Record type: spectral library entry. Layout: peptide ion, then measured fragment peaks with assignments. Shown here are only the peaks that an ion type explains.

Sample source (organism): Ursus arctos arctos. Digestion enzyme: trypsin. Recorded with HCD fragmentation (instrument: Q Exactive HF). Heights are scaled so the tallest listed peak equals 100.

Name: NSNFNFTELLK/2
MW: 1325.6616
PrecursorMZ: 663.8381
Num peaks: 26
120.081 60 Imm-F
129.102 40 y1-H2O
130.086 28 y1-NH3
147.113 55 y1
174.087 57 a2
184.072 12 b2-H2O
185.056 24 b2-NH3
202.082 100 b2
234.124 23 internal NF-CO
260.197 35 y2
262.119 28 internal NF
299.097 20 b3-NH3
316.122 23 b3
344.181 16 internal TEL
373.281 31 y3
463.193 11 b4
491.248 11 internal FTEL
492.210 10 internal NFTE
502.323 28 y4
603.371 46 y5
750.440 62 y6
847.458 13 y7-NH3
864.482 66 y7
1011.550 49 y8
1108.563 9 y9-NH3
1125.591 30 y9
Conf.: 99%

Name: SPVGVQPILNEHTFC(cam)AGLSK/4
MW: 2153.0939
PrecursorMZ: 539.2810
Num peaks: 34
157.097 32 a2
183.149 99 internal PI-CO
185.092 23 b2
211.144 43 internal PI
216.135 15 y2-H2O
228.134 20 internal VQ
234.145 63 y2
254.150 16 internal PVG
266.149 33 b3-H2O
267.109 19 internal EH
284.161 27 b3
341.182 84 b4
404.250 27 y4
412.255 46 a5
422.238 15 b5-H2O
440.251 100 b5
457.277 51 y5-H2O
475.285 24 y5
501.743 21 y9-H2O++
510.749 22 y9++
550.300 28 b6-H2O
551.283 31 b6-NH3
568.309 98 b6
632.292 43 y11++
635.320 33 y6
679.830 21 y12-H2O++
680.330 21 y12-H2O++ 13C
688.835 80 y12++
745.380 15 y13++
751.394 16 b14-H2O++
782.385 36 y7
793.904 36 y14++
883.435 62 y8
1020.491 41 y9
Conf.: 98%